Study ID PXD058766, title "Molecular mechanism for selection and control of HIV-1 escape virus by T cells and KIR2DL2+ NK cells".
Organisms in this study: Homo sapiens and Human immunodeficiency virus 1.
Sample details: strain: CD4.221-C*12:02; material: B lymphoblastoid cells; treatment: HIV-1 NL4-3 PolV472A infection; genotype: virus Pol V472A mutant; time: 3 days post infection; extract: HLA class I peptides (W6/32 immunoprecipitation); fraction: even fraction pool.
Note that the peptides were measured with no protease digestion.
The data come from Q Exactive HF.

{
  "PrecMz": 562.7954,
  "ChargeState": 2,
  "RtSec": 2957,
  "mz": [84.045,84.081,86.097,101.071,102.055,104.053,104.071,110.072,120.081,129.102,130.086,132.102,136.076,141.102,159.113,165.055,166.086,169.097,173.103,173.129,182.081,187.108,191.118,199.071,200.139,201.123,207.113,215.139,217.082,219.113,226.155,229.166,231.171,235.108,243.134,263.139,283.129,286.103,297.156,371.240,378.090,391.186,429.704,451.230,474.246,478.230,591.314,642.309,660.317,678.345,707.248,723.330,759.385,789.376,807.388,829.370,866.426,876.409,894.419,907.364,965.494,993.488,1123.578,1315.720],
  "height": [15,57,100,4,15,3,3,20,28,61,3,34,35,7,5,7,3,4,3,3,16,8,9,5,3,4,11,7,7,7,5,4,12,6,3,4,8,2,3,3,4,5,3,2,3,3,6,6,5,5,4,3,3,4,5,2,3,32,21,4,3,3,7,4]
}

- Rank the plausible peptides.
  YAKDLSESVI 0.99

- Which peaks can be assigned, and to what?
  [(86.097, "L/I immonium"), (84.081, "K-NH3 immonium"), (136.076, "Y immonium"), (132.102, "y1"), (876.409, "b8-H2O"), (894.419, "b8"), (102.055, "E immonium"), (84.045, "E-H2O immonium"), (231.171, "y2"), (207.113, "a2"), (187.108, "int(SV)"), (217.082, "int(SE)"), (235.108, "b2"), (591.314, "b5"), (159.113, "int(SV-CO)"), (807.388, "b7"), (199.071, "int(SE-H2O)"), (678.345, "b6"), (789.376, "b7-H2O"), (201.123, "int(LS)"), (169.097, "int(SV-H2O)"), (993.488, "b9"), (866.426, "a8"), (173.129, "int(LS-CO)"), (478.230, "b4"), (200.139, "int(AK)"), (965.494, "a9")]

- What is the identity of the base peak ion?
  m/z: 86.097 | Ion: L/I immonium | Description: the immonium ion of leucine or isoleucine